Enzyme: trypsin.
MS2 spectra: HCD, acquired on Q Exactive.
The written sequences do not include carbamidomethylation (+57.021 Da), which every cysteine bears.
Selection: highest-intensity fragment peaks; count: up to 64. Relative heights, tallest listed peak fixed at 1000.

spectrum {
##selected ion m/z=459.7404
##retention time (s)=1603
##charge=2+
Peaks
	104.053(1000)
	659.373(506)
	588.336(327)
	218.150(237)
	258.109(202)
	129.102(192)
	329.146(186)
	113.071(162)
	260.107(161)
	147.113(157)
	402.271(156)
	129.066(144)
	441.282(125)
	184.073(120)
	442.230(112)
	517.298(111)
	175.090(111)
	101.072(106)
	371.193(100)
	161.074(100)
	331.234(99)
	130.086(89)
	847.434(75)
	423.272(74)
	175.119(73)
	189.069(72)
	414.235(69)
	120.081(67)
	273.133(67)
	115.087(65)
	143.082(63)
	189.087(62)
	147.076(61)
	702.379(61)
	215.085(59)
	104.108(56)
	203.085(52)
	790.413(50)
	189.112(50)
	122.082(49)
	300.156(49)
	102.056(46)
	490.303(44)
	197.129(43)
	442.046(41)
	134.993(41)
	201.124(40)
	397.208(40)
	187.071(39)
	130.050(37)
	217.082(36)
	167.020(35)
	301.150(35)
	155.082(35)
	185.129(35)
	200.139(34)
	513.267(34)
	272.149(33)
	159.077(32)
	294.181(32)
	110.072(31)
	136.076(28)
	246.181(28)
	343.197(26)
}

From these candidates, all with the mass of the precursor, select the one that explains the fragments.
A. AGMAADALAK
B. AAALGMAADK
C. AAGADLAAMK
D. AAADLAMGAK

Choose A, AGMAADALAK. b and y ions matched in the spectrum: 11 for A, 3 for B, 3 for C and 7 for D.

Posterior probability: 0.99
Assignments: 104.053 -> immonium M | 659.373 -> y7 | 588.336 -> y6 | 218.150 -> y2 | 258.109 -> int AAD | 129.102 -> y1-H2O | 329.146 -> int AADA | 260.107 -> b3 | 147.113 -> y1 | 402.271 -> y4 | 129.066 -> b2 | 517.298 -> y5 | 175.090 -> int MA-CO | 101.072 -> a2 | 371.193 -> int ADAL | 161.074 -> int GM-CO | 331.234 -> y3 | 130.086 -> y1-NH3 | 847.434 -> y9 | 189.069 -> int GM | 115.087 -> int AA-CO | 143.082 -> int AA | 203.085 -> int MA | 790.413 -> y8 | 300.156 -> int DAL | 201.124 -> y2-NH3 | 187.071 -> int AD | 185.129 -> int AL | 200.139 -> y2-H2O | 159.077 -> int AD-CO